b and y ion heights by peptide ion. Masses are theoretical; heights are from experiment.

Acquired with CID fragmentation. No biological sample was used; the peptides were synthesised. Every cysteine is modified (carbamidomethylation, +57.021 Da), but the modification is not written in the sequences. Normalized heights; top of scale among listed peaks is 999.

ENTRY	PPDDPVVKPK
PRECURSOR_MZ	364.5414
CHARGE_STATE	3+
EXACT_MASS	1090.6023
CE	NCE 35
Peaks
147.113 = 6 = y1
195.113 = 3 = b2
236.168 = 27 = y4^2
244.166 = 53 = y2
285.702 = 9 = y5^2
310.140 = 26 = b3
334.229 = 999 = y6^2
372.261 = 39 = y3
391.742 = 10 = y7^2
425.167 = 629 = b4
449.256 = 10 = y8^2
471.329 = 452 = y4
473.256 = 31 = b9^2
497.782 = 272 = y9^2
522.219 = 263 = b5
570.397 = 23 = y5
621.288 = 39 = b6
667.450 = 10 = y6
720.356 = 7 = b7
782.477 = 6 = y7
848.451 = 2 = b8
897.504 = 1 = y8
END

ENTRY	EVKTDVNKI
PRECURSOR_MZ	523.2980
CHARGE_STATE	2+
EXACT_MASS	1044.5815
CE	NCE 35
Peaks
229.118 = 40 = b2
237.158 = 1 = y4^2
260.197 = 137 = y2
287.148 = 1 = b5^2
345.195 = 19 = y6^2
357.213 = 52 = b3
374.240 = 123 = y3
409.243 = 396 = y7^2
457.751 = 793 = b8^2
458.777 = 999 = y8^2
473.308 = 518 = y4
573.288 = 218 = b5
588.335 = 159 = y5
672.356 = 114 = b6
689.383 = 427 = y6
786.399 = 113 = b7
817.478 = 189 = y7
914.494 = 123 = b8
916.546 = 5 = y8
END

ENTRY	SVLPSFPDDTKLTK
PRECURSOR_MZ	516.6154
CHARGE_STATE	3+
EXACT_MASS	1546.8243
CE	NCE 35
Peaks
187.108 = 116 = b2
245.173 = 1 = y4^2
248.160 = 1 = y2
295.697 = 6 = y5^2
300.192 = 110 = b3
353.211 = 3 = y6^2
361.245 = 2 = y3
397.245 = 2 = b4
459.251 = 6 = y8^2
489.340 = 4 = y4
576.301 = 23 = y10^2
590.387 = 1 = y5
594.301 = 1 = b11^2
624.827 = 999 = y11^2
631.345 = 1 = b6
650.843 = 5 = b12^2
681.369 = 847 = y12^2
701.367 = 2 = b13^2
705.414 = 2 = y6
728.398 = 1 = b7
730.903 = 2 = y13^2
843.425 = 1 = b8
917.494 = 3 = y8
958.452 = 1 = b9
1059.499 = 1 = b10
1064.562 = 1 = y9
1151.594 = 1 = y10
1248.647 = 1 = y11
END

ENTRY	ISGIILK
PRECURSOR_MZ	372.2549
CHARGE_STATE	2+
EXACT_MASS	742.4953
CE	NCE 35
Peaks
147.113 = 33 = y1
201.123 = 313 = b2
258.145 = 18 = b3
260.197 = 34 = y2
272.197 = 1 = y5^2
315.713 = 3 = y6^2
484.313 = 33 = b5
486.365 = 19 = y4
543.386 = 999 = y5
597.397 = 30 = b6
630.419 = 924 = y6
END

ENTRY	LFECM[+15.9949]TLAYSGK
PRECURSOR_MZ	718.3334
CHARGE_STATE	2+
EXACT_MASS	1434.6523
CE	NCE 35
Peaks
204.134 = 27 = y2
261.160 = 252 = b2
291.166 = 610 = y3
390.202 = 113 = b3
443.721 = 14 = y8^2
454.230 = 919 = y4
523.736 = 135 = y9^2
525.267 = 974 = y5
550.233 = 78 = b4
588.257 = 593 = y10^2
638.351 = 280 = y6
661.791 = 535 = y11^2
697.268 = 99 = b5
739.398 = 383 = y7
798.316 = 96 = b6
886.434 = 301 = y8
911.400 = 209 = b7
982.437 = 371 = b8
1046.464 = 815 = y9
1145.501 = 362 = b9
1175.507 = 999 = y10
1232.533 = 103 = b10
1289.554 = 20 = b11
1322.576 = 19 = y11
END

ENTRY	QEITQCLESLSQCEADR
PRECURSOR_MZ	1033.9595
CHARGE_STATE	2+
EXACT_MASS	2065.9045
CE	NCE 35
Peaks
361.183 = 23 = y3
371.193 = 10 = b3
472.240 = 24 = b4
490.226 = 75 = y4
533.235 = 12 = y9^2
600.299 = 24 = b5
650.256 = 253 = y5
654.298 = 17 = y11^2
734.314 = 22 = y12^2
760.329 = 70 = b6
778.315 = 176 = y6
798.343 = 72 = y13^2
848.867 = 153 = y14^2
865.347 = 999 = y7
873.413 = 89 = b7
905.409 = 115 = y15^2
969.930 = 116 = y16^2
978.431 = 240 = y8
1002.456 = 286 = b8
1065.463 = 466 = y9
1089.488 = 30 = b9
1194.505 = 286 = y10
1202.572 = 185 = b10
1289.604 = 62 = b11
1307.590 = 167 = y11
1417.663 = 78 = b12
1467.620 = 215 = y12
1577.693 = 25 = b13
1595.679 = 75 = y13
1696.727 = 91 = y14
1777.773 = 26 = b15
1809.811 = 26 = y15
END

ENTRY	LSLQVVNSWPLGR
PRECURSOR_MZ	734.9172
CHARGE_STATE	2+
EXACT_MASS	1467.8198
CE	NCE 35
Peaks
232.140 = 38 = y2
314.207 = 5 = b3
345.224 = 21 = y3
442.266 = 999 = b4
442.277 = 999 = y4
514.288 = 6 = y9^2
541.334 = 123 = b5
578.317 = 62 = y10^2
628.357 = 277 = y5
634.859 = 95 = y11^2
640.403 = 139 = b6
678.375 = 22 = y12^2
715.389 = 175 = y6
754.446 = 56 = b7
829.432 = 397 = y7
841.478 = 107 = b8
928.500 = 475 = y8
1027.557 = 500 = b9
1027.568 = 500 = y9
1124.610 = 13 = b10
1155.627 = 62 = y10
1237.694 = 52 = b11
1268.711 = 5 = y11
1294.715 = 21 = b12
1355.743 = 1 = y12
END

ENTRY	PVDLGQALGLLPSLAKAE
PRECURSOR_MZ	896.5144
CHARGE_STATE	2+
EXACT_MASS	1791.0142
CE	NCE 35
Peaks
312.155 = 77 = b3
347.193 = 84 = y3
418.230 = 82 = y4
425.239 = 49 = b4
471.287 = 9 = y9^2
482.261 = 35 = b5
531.314 = 42 = y5
556.340 = 6 = y11^2
610.320 = 169 = b6
618.346 = 44 = y6
681.357 = 130 = b7
684.398 = 4 = y14^2
715.398 = 999 = y7
787.469 = 9 = b16^2
794.441 = 201 = b8
798.454 = 20 = y16^2
822.988 = 317 = b17^2
828.483 = 321 = y8
847.988 = 16 = y17^2
851.462 = 143 = b9
941.567 = 74 = y9
964.546 = 316 = b10
998.588 = 450 = y10
1077.630 = 682 = b11
1111.672 = 246 = y11
1174.683 = 23 = b12
1182.709 = 197 = y12
1261.715 = 44 = b13
1310.768 = 62 = y13
1367.789 = 180 = y14
1374.799 = 93 = b14
1445.836 = 180 = b15
1480.873 = 24 = y15
1573.931 = 6 = b16
1595.900 = 48 = y16
1644.968 = 3 = b17
END

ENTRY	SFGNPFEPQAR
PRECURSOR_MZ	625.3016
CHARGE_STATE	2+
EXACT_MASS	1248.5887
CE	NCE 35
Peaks
175.119 = 1 = y1
235.108 = 121 = b2
246.156 = 8 = y2
292.129 = 33 = b3
300.659 = 1 = y5^2
374.193 = 39 = y6^2
374.215 = 39 = y3
406.172 = 268 = b4
422.719 = 297 = y7^2
471.267 = 673 = y4
479.741 = 77 = y8^2
503.225 = 21 = b5
508.251 = 83 = y9^2
581.786 = 16 = y10^2
600.310 = 130 = y5
650.293 = 37 = b6
747.378 = 93 = y6
779.336 = 201 = b7
844.431 = 999 = y7
876.389 = 4 = b8
958.474 = 22 = y8
1004.447 = 10 = b9
1015.496 = 130 = y9
1075.484 = 21 = b10
END

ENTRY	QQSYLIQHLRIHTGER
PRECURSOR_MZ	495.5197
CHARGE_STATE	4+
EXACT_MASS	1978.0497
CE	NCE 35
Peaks
175.119 = 24 = y1
181.095 = 3 = y3^2
200.435 = 2 = y5^3
231.619 = 13 = y4^2
238.129 = 2 = y6^3
257.124 = 14 = b2
290.163 = 2 = y7^3
300.148 = 11 = y5^2
304.162 = 6 = y2
327.858 = 12 = y8^3
344.156 = 5 = b3
356.690 = 2 = y6^2
361.183 = 32 = y3
373.544 = 57 = y9^3
416.230 = 83 = y10^3
423.235 = 11 = b10^3
434.741 = 50 = y7^2
453.925 = 418 = y11^3
460.930 = 12 = b11^3
462.231 = 113 = y4
491.283 = 81 = y8^2
491.620 = 15 = y12^3
499.756 = 1 = b8^2
506.616 = 19 = b12^3
507.220 = 5 = b4
540.299 = 23 = b13^3
545.974 = 297 = y13^3
559.812 = 480 = y9^2
574.985 = 999 = y14^3
599.290 = 15 = y5
602.320 = 232 = b15^3
620.304 = 16 = b5
623.842 = 256 = y10^2
634.349 = 12 = b10^2
680.384 = 67 = y11^2
712.374 = 13 = y6
733.388 = 4 = b6
736.926 = 24 = y12^2
809.944 = 1 = b13^2
818.458 = 1 = y13^2
861.446 = 3 = b7
868.475 = 1 = y7
902.976 = 1 = b15^2
981.559 = 1 = y8
END

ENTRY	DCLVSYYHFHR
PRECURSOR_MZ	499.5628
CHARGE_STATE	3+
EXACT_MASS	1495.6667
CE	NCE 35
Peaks
175.119 = 16 = y1
230.127 = 2 = y3^2
276.065 = 247 = b2
312.178 = 14 = y2
380.188 = 36 = y5^2
389.149 = 122 = b3
459.246 = 36 = y3
461.720 = 106 = y6^2
488.217 = 150 = b4
505.236 = 40 = y7^2
519.721 = 1 = b8^2
554.770 = 948 = y8^2
575.249 = 10 = b5
593.255 = 1 = b9^2
596.305 = 46 = y4
611.312 = 999 = y9^2
661.785 = 9 = b10^2
691.327 = 6 = y10^2
738.313 = 3 = b6
759.369 = 21 = y5
901.376 = 1 = b7
1009.464 = 3 = y7
1038.435 = 1 = b8
END

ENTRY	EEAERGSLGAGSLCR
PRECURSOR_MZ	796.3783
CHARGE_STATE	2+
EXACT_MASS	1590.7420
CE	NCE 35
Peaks
259.092 = 7 = b2
330.130 = 10 = b3
335.150 = 18 = y2
380.167 = 3 = b7^2
417.219 = 6 = y8^2
448.234 = 27 = y3
459.172 = 6 = b4
465.220 = 3 = b9^2
489.245 = 5 = y10^2
529.249 = 5 = b11^2
535.266 = 33 = y4
567.296 = 491 = y11^2
592.287 = 104 = y5
615.273 = 100 = b5
629.307 = 9 = b13^2
631.817 = 31 = y12^2
663.324 = 78 = y6
667.336 = 999 = y13^2
672.295 = 32 = b6
709.322 = 7 = b14^2
720.346 = 250 = y7
731.857 = 696 = y14^2
759.327 = 33 = b7
833.430 = 112 = y8
872.411 = 63 = b8
920.462 = 93 = y9
929.432 = 34 = b9
977.483 = 395 = y10
1000.469 = 54 = b10
1057.491 = 40 = b11
1133.584 = 2 = y11
1144.523 = 43 = b12
1257.607 = 88 = b13
1262.627 = 2 = y12
1417.638 = 82 = b14
1462.707 = 1 = y14
END